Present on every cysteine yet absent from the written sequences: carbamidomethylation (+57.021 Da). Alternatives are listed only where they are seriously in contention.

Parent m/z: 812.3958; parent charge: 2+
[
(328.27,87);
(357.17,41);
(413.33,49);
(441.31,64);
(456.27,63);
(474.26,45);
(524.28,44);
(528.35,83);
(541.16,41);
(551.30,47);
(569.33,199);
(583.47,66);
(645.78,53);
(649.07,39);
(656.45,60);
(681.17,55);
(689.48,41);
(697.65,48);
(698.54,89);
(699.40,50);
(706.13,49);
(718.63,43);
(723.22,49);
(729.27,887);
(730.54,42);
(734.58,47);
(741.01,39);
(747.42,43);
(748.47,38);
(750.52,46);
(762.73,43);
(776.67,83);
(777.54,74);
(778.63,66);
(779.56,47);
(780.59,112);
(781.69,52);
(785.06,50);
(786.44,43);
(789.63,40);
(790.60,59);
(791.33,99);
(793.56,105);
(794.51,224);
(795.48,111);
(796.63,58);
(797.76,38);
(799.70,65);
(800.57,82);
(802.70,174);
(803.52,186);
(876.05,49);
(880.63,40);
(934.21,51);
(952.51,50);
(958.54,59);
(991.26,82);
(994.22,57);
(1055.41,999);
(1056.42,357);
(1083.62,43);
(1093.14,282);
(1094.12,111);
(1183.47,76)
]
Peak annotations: y(8) 958.54, y(9) 1055.41, y(9) 2+ 528.35, y(10) 1183.47, b(3) 328.27, b(4) 441.31, b(5) 569.33, y(4)-H2O 474.26, b(5)-H2O 551.30, a(4) 413.33, prec-H2O 2+ 803.52, y(9) 13C 1056.42
Proposed peptides:
  VLDLQPM[Oxidation]GM[Oxidation]DGFLR (confidence 0.90)
Calculated mass: 1622.7797 Da
Precursor mass error: -1.6 ppm
Bonds covered: 4 of 13
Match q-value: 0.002
Residues whose order the peaks leave open: V1-D3, M7-R14

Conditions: Derived from Magallana gigas. Recorded for this sample: material: gill mitochondria; extract: phosphoprotein-enriched mitochondrial proteins. Protease: trypsin. Fragment masses are of low resolution, good to about 0.5 m/z.